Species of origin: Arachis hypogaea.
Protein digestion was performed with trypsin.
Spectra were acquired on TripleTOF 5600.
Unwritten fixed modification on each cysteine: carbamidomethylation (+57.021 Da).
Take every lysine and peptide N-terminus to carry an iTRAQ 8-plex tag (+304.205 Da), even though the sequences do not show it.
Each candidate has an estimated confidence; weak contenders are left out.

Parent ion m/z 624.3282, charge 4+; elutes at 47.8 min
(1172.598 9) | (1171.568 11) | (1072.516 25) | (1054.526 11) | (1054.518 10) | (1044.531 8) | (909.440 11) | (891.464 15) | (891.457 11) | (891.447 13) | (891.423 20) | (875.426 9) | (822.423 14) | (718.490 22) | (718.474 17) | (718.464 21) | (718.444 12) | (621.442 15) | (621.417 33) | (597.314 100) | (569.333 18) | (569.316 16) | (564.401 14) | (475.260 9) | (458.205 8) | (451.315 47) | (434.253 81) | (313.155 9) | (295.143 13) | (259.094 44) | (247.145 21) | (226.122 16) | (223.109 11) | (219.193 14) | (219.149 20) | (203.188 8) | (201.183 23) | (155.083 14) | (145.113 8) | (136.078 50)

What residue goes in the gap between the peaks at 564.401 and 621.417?
With a residue mass of 57.021, glycine (G) matches the gap of 57.016.

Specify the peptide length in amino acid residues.
Number of residues: 16.

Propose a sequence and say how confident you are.
1. EYPQSYVFVIDMPGLK [0.99]

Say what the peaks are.
451.315 → y1
564.401 → y2
621.417 → y3
718.474 → y4
475.260 → y14(4+)
434.253 → b1
597.314 → b2
822.423 → b4
1072.516 → b6
891.447 → b5-H2O
569.316 → a2